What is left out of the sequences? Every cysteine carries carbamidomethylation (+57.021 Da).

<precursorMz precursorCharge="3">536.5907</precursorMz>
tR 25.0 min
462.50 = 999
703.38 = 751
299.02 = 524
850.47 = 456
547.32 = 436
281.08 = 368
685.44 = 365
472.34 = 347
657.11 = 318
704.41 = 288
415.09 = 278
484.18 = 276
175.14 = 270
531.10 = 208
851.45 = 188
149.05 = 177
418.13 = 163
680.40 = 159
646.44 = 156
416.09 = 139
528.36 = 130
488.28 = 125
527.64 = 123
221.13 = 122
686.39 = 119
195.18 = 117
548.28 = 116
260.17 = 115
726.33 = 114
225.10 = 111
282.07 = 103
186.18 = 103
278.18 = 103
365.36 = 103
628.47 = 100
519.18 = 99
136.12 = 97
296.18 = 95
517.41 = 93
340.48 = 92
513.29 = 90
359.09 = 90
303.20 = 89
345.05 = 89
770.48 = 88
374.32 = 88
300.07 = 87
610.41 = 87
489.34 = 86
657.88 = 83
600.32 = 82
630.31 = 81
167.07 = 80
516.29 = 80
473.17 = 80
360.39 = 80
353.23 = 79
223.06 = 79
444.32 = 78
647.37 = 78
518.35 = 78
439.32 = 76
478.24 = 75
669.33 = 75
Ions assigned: imm Y 136.12 | y(1) 175.14 | b(3)-H2O 278.18 | b(3) 296.18 | b(4) 353.23 | y(3) 418.13 | b(9)-H2O++ 444.32 | a(5) 488.28 | b(5) 516.29 | y(4) 547.32 | y(4) M+1 548.28 | y(11)++ 628.47 | b(7) 630.31 | y(5) 646.44 | y(5) M+1 647.37 | y(12)++ 657.11 | y(6) 703.38 | y(6) M+1 704.41 | y(7) 850.47 | y(7) M+1 851.45
Call: ASHGYGGKFGVEQDR
ID confidence: 99%
Modifications: none | Chemical formula: C69H102N22O23 | Calculated monoisotopic mass: 1606.7488 Da | Mass error: +0.9 ppm | Share of listed intensity explained: 37% | Protein: Src substrate cortactin (Cttn, Q60598) | Residues: 80-94 | Protein's organism: Mus musculus | Neutral mass: 1606.750 Da | Order not fixed by the main ion series: A1-H3, Q13-D14

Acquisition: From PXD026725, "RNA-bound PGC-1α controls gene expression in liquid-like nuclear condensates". Sample: Mus musculus. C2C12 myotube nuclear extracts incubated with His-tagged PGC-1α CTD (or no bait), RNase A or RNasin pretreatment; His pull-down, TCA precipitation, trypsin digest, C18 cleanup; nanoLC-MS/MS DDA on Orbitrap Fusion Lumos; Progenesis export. Peptides were generated by digestion with trypsin. The fragment scans are low resolution (about ±0.5 m/z).